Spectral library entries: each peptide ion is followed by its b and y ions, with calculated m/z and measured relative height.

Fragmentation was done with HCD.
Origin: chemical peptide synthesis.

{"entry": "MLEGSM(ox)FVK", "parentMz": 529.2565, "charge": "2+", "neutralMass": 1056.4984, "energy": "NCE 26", "mass_to_charge": [926.465,813.381,684.339,627.317,540.285,463.736,393.250,374.174,246.181,245.132,147.113], "intensity": [27,100,36,3,1,9,2,6,1,40,6], "annotation": ["y8","y7","y6","y5","y4","y8 2+","y3","b3","y2","b2","y1"]}

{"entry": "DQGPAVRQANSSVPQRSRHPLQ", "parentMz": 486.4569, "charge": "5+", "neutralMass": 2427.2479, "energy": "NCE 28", "mass_to_charge": [788.919,753.400,737.405,696.379,677.703,654.024,652.863,621.002,609.347,562.776,559.812,526.282,519.260,462.238,373.544,369.206,357.213,301.114,244.093,147.076], "intensity": [2,4,1,13,37,12,9,7,13,4,100,1,2,3,6,2,3,3,19,15], "annotation": ["y14 2+","y13 2+","y6","y12 2+","y18 3+","y17 3+","y11 2+","y16 3+","y10 2+","b11 2+","y9 2+","y14 3+","b10 2+","b9 2+","y9 3+","y6 2+","y3","b3","b2","y1"]}

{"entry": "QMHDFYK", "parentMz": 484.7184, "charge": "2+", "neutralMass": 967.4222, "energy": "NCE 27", "mass_to_charge": [840.371,822.324,709.330,659.261,572.271,512.192,457.245,420.689,355.169,310.176,260.106,147.113], "intensity": [13,15,100,9,55,10,50,8,65,33,7,78], "annotation": ["y6","b6","y5","b5","y4","b4","y3","y6 2+","y5 2+","y2","b2","y1"]}

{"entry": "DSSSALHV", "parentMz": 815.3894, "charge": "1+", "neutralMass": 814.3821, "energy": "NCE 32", "mass_to_charge": [700.362,698.310,613.330,561.251,526.298,448.167,439.266,377.130,368.229,290.098,255.145,203.066], "intensity": [6,25,4,10,3,15,5,2,15,1,100,2], "annotation": ["y7","b7","y6","b6","y5","b5","y4","b4","y3","b3","y2","b2"]}

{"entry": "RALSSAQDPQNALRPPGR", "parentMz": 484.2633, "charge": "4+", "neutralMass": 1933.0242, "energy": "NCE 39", "mass_to_charge": [880.511,829.416,714.389,710.376,674.858,610.828,586.331,568.304,553.315,515.294,504.789,440.759,428.262,426.246,383.738,369.212,348.219,341.230,329.193,258.150,228.146,213.627,175.119], "intensity": [1,7,6,1,2,5,16,1,100,23,14,11,5,20,3,4,1,4,2,2,4,1,19], "annotation": ["y8","b8","b7","y13 2+","y12 2+","y11 2+","b6","b16 3+","y10 2+","b5","y9 2+","y8 2+","b4","y4","y7 2+","y10 3+","y6 2+","b3","y3","b5 2+","b2","y4 2+","y1"]}

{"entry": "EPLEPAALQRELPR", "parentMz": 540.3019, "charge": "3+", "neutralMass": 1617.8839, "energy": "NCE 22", "mass_to_charge": [696.902,640.359,575.838,527.312,491.793,456.275], "intensity": [6,6,100,2,2,2], "annotation": ["y12 2+","y11 2+","y10 2+","y9 2+","y8 2+","y7 2+"]}

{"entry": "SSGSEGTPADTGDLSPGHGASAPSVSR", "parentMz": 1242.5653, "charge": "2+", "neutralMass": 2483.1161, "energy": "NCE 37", "mass_to_charge": [1878.894,1781.841,1710.804,1595.777,1494.729,1437.708,1322.681,1209.597,1122.565,1025.512,990.474,968.491,939.951,891.424,831.432,798.392,774.410,747.868,703.373,616.341,606.237,605.302,545.304,505.189,448.251,448.167,361.219,319.125,262.151,232.093,175.119,175.071], "intensity": [12,2,5,12,10,3,26,32,100,11,2,17,12,2,55,3,11,3,17,16,4,3,48,2,4,3,3,3,9,4,12,4], "annotation": ["y20","y19","y18","y17","y16","y15","y14","y13","y12","y11","y21 2+","y10","y20 2+","y19 2+","y9","y17 2+","y8","y16 2+","y7","y6","b7","y13 2+","y5","b6","y4","b5","y3","b4","y2","b3","y1","b2"]}

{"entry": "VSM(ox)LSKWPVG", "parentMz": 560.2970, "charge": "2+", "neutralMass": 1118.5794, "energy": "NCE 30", "mass_to_charge": [1020.518,945.486,933.486,848.433,786.451,673.367,662.354,586.335,534.259,522.781,510.763,473.247,467.247,458.240,447.227,424.720,334.143,272.160,187.108,175.108], "intensity": [9,3,12,45,43,54,22,16,8,8,19,69,20,38,12,9,34,100,30,5], "annotation": ["y9","b8","y8","b7","y7","y6","b6","y5","b5","b9 2+","y9 2+","b8 2+","y8 2+","y4","b4","b7 2+","b3","y3","b2","y2"]}

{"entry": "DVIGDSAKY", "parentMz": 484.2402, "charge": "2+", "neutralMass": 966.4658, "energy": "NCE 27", "mass_to_charge": [753.378,658.304,640.294,583.272,468.245,385.208,381.213,377.193,328.187,310.176,215.103,182.081], "intensity": [100,1,88,10,9,1,3,25,6,10,53,6], "annotation": ["y7","b7","y6","y5","y4","b4","y3","y7 2+","b3","y2","b2","y1"]}

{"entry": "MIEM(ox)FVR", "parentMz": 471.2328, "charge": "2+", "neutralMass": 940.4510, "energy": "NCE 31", "mass_to_charge": [810.418,697.334,568.291,421.256,405.713,374.174,274.187,245.132,175.119], "intensity": [27,100,22,19,5,4,8,19,22], "annotation": ["y6","y5","y4","y3","y6 2+","b3","y2","b2","y1"]}

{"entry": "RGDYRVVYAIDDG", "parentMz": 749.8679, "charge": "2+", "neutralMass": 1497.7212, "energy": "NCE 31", "mass_to_charge": [1342.627,1170.579,712.352,654.838,653.278,648.321,597.325,540.783,505.264,423.733,374.198,329.157,306.093], "intensity": [3,28,100,85,2,2,12,11,8,4,3,47,3], "annotation": ["y12","y10","b12 2+","b11 2+","y6","b5","b10 2+","b9 2+","b8 2+","b7 2+","b6 2+","b3","y3"]}

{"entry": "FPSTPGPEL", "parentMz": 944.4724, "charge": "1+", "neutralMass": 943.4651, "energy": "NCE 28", "mass_to_charge": [813.378,797.404,613.319,587.282,512.271,433.208,358.197,245.128], "intensity": [4,4,8,4,100,3,11,2], "annotation": ["b8","y8","y6","b6","y5","b4","y3","b2"]}